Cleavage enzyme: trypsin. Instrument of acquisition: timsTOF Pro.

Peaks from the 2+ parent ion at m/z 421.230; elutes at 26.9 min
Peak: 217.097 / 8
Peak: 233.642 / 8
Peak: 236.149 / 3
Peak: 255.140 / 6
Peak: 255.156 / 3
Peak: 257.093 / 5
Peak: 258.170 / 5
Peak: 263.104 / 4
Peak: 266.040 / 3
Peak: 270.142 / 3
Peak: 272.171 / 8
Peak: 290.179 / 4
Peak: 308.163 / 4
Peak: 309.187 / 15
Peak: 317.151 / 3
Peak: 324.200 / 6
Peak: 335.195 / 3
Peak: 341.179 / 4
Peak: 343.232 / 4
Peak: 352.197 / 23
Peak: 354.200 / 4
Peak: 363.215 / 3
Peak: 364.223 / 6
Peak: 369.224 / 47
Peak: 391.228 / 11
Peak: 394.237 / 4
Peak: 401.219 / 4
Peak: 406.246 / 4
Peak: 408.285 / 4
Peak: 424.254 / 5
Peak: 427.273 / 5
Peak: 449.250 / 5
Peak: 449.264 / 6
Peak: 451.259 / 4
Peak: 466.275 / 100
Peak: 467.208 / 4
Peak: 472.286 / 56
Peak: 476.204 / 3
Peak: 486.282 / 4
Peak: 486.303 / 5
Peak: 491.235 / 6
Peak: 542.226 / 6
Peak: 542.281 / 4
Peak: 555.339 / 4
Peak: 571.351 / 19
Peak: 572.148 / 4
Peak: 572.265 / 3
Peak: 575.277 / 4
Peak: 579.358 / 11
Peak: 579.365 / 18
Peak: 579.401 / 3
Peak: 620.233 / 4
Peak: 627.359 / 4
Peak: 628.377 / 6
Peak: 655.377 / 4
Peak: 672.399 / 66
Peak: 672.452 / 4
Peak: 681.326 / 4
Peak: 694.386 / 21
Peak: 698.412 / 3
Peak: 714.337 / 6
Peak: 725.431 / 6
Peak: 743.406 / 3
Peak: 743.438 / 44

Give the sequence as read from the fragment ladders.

The 2+ precursor ion, m/z 421.230, has neutral mass 840.445 Da.

y ions in order from the C-terminus, measured from water plus a proton (19.018):
y2 272.171: +253.153 = perhaps P + R (order unknown)
y3 369.224: +97.053 = P
y4 466.275: +97.051 = P
y5 579.358: +113.083 = L/I
y6 694.386: +115.028 = D
Last y ion to MH+: 147.07 = F

Sequence with mass gaps: FDLPP[gap 253.153]. Mass does not tell L from I, so L stands for either.

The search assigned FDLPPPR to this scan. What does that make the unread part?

PR weighs 253.154, for the gap of 253.153.
Peptide mass: 840.449 Da (calculated).

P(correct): 99%
Labelled peaks:
* 233.642 = y4²⁺
* 263.104 = b2
* 272.171 = y2
* 352.197 = y3-NH3
* 369.224 = y3
* 449.250 = y4-NH3
* 466.275 = y4
* 579.358 = y5
* 694.386 = y6